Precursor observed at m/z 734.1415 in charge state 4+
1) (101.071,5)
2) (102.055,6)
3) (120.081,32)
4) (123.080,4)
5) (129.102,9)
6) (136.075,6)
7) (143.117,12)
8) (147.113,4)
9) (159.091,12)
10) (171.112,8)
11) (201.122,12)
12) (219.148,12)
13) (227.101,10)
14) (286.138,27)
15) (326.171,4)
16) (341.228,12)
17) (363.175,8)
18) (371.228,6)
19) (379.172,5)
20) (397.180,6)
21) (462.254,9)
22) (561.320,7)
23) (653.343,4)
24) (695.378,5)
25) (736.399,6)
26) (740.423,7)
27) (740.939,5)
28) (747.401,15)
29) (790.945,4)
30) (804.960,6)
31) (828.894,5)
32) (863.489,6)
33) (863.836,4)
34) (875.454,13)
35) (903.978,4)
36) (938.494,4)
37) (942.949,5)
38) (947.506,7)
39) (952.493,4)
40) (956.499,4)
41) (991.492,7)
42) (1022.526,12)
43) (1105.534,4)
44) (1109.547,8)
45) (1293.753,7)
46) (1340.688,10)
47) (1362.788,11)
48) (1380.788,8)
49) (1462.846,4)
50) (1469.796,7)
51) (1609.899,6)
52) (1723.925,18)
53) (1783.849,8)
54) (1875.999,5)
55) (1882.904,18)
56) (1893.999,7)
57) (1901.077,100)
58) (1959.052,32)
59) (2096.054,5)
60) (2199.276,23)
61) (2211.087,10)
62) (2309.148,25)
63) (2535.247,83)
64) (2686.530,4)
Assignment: RAIPQEKPIFLSVEDTSFQWVDSLK - very high
Monoisotopic mass: 2932.5335 Da
Explained intensity: 34%
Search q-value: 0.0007
Organism: Mus musculus
Observed mass: 2932.537 Da
Order not shown by the fragments: R1-I3, P4-E6, K7-L11, D22-L24
Ions assigned: 147.11 is y1; 462.25 is y4; 561.32 is y5; 747.40 is y6; 875.45 is y7; 1022.53 is y8; 1109.55 is y9; 341.23 is b3; 695.38 is b6; 1293.75 is b11; 1380.79 is b12; 740.42 is b13^2; 804.96 is b14^2; 1723.93 is b15; 956.50 is b17^2; 129.10 is y1-18; 1882.90 is y16-18; 1362.79 is b12-18; 1462.85 is b13-17; 903.98 is b16-18^2; 1894.00 is b17-18; 947.51 is b17-18^2; 101.07 is immonium Q; 102.06 is immonium E; 120.08 is immonium F; 159.09 is immonium W

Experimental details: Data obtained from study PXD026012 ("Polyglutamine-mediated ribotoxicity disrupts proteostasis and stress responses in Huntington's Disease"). Species listed for the study: Homo sapiens and Mus musculus. Sample details: method: HCD, Orbitrap MS/MS peak list (MaxQuant). Enzyme: trypsin. Multiply charged fragments may be listed at their singly charged m/z, since the data were charge-deconvoluted.